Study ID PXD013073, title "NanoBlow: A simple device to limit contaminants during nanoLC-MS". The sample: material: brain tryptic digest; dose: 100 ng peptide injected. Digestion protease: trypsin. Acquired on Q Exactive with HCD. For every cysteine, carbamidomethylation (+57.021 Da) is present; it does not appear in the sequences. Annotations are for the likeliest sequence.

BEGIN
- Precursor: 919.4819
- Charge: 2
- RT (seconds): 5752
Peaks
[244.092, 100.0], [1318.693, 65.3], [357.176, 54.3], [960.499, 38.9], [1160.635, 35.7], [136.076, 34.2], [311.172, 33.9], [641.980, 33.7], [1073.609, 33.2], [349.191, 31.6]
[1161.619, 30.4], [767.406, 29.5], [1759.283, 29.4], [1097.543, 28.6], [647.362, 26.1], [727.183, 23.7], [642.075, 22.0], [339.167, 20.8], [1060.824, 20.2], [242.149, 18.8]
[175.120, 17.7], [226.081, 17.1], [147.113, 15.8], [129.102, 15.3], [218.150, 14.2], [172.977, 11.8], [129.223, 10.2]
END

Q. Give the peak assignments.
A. 147.11 is y1+; 218.15 is y2+; 349.19 is y3+; 647.36 is y6+; 1073.61 is y10+; 1160.64 is y11+; 1318.69 is y13+; 244.09 is b2+; 357.18 is b3+; 129.10 is y1-H2O+; 226.08 is b2-H2O+; 339.17 is b3-H2O+; 242.15 is internal-IQ; 136.08 is imm(Y)

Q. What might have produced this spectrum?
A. {"ENLYGTSLEAIQAVMAK": "confident, 99%"}

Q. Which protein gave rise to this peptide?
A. MAGUK p55 subfamily member 3 (Mpp3, O88910), residues 459 to 475.